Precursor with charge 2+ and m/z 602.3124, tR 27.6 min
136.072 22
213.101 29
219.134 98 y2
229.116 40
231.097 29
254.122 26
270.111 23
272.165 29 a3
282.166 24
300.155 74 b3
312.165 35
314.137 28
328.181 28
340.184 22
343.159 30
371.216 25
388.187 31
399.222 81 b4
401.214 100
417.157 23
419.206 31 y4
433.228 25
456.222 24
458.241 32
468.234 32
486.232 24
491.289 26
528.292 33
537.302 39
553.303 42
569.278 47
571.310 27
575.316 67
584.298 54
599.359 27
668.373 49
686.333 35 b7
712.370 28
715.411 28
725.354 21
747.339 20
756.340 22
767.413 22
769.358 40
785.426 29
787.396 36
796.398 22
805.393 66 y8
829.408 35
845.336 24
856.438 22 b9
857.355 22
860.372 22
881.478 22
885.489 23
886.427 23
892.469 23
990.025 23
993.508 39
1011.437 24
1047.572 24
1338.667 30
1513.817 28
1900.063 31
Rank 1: GELVTEGVAESL - 99%
Modified residues: none | Molecular formula: C51H86N12O21 | Calculated mass: 1202.6030 Da | Mass error: +6.0 ppm | Cleavages seen: 6 of 11 | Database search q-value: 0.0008 | From protein: HLA class II histocompatibility antigen, DP alpha 1 chain (HLA-DPA1, P20036) | Location: 156-167 | Species: Homo sapiens | Measured neutral mass: 1202.610 Da | Residues whose order the peaks leave open: G1-L3, T5-G7, S11-L12

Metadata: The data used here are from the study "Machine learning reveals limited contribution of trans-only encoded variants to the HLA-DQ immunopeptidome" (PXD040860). The biological source of the sample is Homo sapiens. Conditions of this sample: run type: fraction series; strain: IHW09075; material: HLA-homozygous B lymphoblastoid cells; medium: RPMI with 15% fetal bovine serum and sodium pyruvate; extract: HLA-DQ-bound peptides (SPVL3 antibody affinity eluate); fraction: RP-HPLC fraction 22. These peptides were analyzed without prior protease digestion. The instrument was TripleTOF 5600.